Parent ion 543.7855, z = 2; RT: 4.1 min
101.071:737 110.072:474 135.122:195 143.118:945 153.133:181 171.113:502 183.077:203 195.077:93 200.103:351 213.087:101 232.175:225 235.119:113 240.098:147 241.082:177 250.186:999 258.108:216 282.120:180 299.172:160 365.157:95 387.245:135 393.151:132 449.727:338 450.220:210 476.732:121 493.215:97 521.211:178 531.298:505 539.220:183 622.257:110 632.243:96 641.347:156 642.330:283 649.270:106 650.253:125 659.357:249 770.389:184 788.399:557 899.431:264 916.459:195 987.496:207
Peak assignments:
153.133 y1
250.186 y2
387.245 y3
531.298 y5
659.357 y6
788.399 y7
916.459 y8
987.496 y9
171.113 b2
299.172 b3
135.122 y1-18
232.175 y2-18
641.347 y6-18
642.330 y6-17
770.389 y7-18
899.431 y8-17
449.727 y8-18(2+)
450.220 y8-17(2+)
143.118 a2
200.103 int AQ
235.119 int HP
240.098 int QE-18
258.108 int QE
282.120 int GSH
101.071 Imm-Q
110.072 Imm-H
Proposed peptides:
#1 VAQEQGSHPK[Label:13C(6)] | high, 99%
Modified residues: a heavy SILAC label on K10
Calculated mass: 1085.5561 Da
Error: +0.3 ppm
Matched intensity: 83%
Cleavages seen: 8 of 9
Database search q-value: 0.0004
Organism: Mus musculus
Stretches of unproven order: G6-S7

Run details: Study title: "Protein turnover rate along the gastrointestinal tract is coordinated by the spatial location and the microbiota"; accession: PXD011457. Organism(s): Mus musculus. Protein digestion was performed with trypsin. The technique used to fragment the peptides was HCD.